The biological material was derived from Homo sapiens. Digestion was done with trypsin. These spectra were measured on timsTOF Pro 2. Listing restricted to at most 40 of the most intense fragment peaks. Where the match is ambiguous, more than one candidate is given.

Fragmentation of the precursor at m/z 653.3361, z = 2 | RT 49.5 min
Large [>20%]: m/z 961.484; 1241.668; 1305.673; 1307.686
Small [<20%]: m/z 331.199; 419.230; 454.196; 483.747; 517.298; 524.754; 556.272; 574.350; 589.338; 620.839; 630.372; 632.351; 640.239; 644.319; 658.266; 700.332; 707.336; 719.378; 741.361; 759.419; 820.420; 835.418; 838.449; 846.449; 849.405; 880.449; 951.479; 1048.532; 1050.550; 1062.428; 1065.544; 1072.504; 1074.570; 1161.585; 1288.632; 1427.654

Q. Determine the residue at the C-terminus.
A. Lysine, K.

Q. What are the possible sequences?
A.
- SGSLDSELSVSPK (probable, 90%)

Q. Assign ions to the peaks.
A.
331.199 y3
517.298 y5
630.372 y6
644.319 p-H2O^2
658.266 b7-H2O
759.419 y7
846.449 y8
961.484 y9
1074.570 y10
1161.585 y11

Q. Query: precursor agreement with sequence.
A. The computed m/z is 653.3303; the error is therefore +8.9 ppm.

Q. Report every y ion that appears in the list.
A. y3, y5, y6, y7, y8, y9, y10 and y11.